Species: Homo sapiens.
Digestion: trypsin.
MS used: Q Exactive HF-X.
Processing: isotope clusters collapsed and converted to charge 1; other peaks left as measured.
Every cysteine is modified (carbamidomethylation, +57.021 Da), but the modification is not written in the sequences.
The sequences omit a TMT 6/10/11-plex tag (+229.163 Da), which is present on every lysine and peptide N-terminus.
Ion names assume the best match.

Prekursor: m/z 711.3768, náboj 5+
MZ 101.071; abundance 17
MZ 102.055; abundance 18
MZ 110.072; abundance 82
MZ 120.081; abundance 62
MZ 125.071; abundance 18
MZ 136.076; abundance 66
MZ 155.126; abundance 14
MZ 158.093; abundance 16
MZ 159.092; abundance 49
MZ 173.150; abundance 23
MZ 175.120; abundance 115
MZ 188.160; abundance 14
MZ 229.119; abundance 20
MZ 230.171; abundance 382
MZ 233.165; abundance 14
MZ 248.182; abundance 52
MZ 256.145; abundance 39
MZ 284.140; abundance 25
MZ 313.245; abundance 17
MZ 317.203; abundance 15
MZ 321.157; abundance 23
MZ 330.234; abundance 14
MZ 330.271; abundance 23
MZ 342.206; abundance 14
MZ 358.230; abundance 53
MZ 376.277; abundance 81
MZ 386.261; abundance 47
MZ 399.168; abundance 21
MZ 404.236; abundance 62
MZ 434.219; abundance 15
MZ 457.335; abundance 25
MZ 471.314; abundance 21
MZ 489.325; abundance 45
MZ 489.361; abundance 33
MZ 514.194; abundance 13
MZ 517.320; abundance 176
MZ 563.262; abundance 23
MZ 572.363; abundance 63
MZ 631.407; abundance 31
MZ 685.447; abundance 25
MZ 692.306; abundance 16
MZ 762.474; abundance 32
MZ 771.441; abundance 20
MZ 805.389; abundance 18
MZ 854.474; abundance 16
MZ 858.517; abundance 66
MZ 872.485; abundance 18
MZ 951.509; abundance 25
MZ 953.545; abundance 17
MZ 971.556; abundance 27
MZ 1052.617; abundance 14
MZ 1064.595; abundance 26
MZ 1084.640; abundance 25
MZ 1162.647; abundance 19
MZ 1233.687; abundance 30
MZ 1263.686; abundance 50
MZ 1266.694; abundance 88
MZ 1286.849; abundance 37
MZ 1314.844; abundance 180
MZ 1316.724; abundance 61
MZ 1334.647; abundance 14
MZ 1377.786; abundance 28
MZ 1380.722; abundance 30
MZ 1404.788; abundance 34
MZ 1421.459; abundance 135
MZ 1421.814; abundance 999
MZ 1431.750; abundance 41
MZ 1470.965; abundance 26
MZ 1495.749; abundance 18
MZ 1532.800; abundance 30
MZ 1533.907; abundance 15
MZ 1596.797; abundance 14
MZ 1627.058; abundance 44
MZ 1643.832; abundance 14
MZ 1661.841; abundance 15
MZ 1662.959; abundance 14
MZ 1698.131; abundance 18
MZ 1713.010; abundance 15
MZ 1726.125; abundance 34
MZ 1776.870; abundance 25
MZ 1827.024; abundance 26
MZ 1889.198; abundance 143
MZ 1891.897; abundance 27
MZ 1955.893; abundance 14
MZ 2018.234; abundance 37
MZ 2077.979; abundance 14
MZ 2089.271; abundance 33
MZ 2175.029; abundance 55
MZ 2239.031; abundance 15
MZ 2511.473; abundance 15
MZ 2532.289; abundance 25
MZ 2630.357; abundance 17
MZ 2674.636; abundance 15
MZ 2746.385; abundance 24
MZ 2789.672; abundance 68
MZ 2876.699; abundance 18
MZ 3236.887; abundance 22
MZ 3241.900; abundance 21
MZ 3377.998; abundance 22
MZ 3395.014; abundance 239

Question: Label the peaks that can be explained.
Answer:
E immonium: 102.055
y1-NH3: 158.093
W immonium: 159.092
y1: 175.120
whole tag: 230.171
b1: 317.203
b2: 404.236
y3: 434.219
a3: 489.325
b3: 517.320
y4: 563.262
y5: 692.306
y6: 805.389
b6: 858.517
y7: 1162.647
y8: 1233.687
a8: 1286.849
b8: 1314.844
y9-CH4SO: 1316.724
y9: 1380.722
y10-CH4SO: 1431.750
y10: 1495.749
y11-CH4SO: 1532.800
y11: 1596.797
y12-CH4SO: 1661.841
b11: 1713.010
y13-CH4SO: 1776.870
y14-CH4SO: 1891.897
y14: 1955.893
y15-CH4SO: 2077.979
y16-CH4SO: 2175.029
y16: 2239.031
y17-CH4SO: 2532.289
y19-CH4SO: 2746.385

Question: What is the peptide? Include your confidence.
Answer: SSILLDVKPWDDETDM(+15.99)AKLEECVR - confident, 99%

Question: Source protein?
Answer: Elongation factor 1-beta (EEF1B2, P24534), residues 140 to 163.

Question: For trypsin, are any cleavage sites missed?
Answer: Cleavage did not occur after K18; the total is 1.

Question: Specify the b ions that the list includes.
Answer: b1, b2, b3, b6, b8 and b11.

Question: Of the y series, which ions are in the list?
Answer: y1, y3, y4, y5, y6, y7, y8, y9, y10, y11, y14 and y16.